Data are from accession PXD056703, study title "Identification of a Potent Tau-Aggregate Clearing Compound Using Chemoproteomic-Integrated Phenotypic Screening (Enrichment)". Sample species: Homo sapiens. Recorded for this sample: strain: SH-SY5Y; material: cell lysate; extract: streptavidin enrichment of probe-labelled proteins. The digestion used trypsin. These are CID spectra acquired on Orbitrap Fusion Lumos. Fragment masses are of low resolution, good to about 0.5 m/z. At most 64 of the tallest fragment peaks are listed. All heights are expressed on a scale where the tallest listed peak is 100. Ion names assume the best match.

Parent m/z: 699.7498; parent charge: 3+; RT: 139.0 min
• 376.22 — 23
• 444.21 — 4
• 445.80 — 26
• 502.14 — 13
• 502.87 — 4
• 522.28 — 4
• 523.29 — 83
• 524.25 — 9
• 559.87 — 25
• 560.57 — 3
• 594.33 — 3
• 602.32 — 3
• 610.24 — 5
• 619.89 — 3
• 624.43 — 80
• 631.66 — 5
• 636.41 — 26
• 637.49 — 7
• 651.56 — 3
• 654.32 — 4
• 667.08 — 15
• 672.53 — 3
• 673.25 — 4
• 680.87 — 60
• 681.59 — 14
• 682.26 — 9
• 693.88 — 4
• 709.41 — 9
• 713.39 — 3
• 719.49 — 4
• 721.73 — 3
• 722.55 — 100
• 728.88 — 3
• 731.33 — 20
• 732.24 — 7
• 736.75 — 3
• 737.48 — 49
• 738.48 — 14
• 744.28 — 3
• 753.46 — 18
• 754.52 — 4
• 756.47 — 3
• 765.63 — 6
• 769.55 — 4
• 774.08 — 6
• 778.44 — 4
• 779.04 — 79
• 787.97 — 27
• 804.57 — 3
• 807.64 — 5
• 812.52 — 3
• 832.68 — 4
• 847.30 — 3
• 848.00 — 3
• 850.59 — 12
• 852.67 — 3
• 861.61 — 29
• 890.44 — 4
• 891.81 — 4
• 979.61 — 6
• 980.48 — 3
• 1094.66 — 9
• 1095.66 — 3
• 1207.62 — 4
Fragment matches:
| m/z | ion |
|---|---|
| 376.22 | y1 +K(+229.16) |
| 523.29 | y2 +F |
| 636.41 | y3 +L |
| 737.48 | y4 +T |
| 850.59 | y5 +I |
| 979.61 | y6 +E |
| 1094.66 | y7 +D |
| 1207.62 | y8 +L |
| 722.55 | y10 2+ +VH |
| 779.04 | y11 2+ +L |
| 444.21 | b2 +(+229.16)-DV |
| 654.32 | b4 +PL |
| 753.46 | b5 +V |
| 890.44 | b6 +H |
| 445.80 | b6 2+ |
| 502.14 | b7 2+ +L |
| 559.87 | b8 2+ +D |
| 624.43 | b9 2+ +E |
| 680.87 | b10 2+ +I |
| 731.33 | b11 2+ +T |
| 787.97 | b12 2+ +L |
| 861.61 | b13 2+ +F |
| 719.49 | y4-H2O |
| 524.25 | y2 13C |
| 637.49 | y3 13C |
| 738.48 | y4 13C |
| 754.52 | b5 13C |
| 980.48 | y6 13C |
| 1095.66 | y7 13C |
Plausible peptides:
1. (+229.16)-DVPLVHLDEITLFK(+229.16) (99%)
Mods: a TMT 6/10/11-plex tag on the N-terminus and a TMT 6/10/11-plex tag on K14 | Molecular formula: C93[13C]8H163N19[15N]2O26 | Calculated mass: 2096.2287 Da | Share of listed intensity explained: 82% | Cleavages seen: 12 of 13 | Species: Homo sapiens | Order not shown by the fragments: D1-V2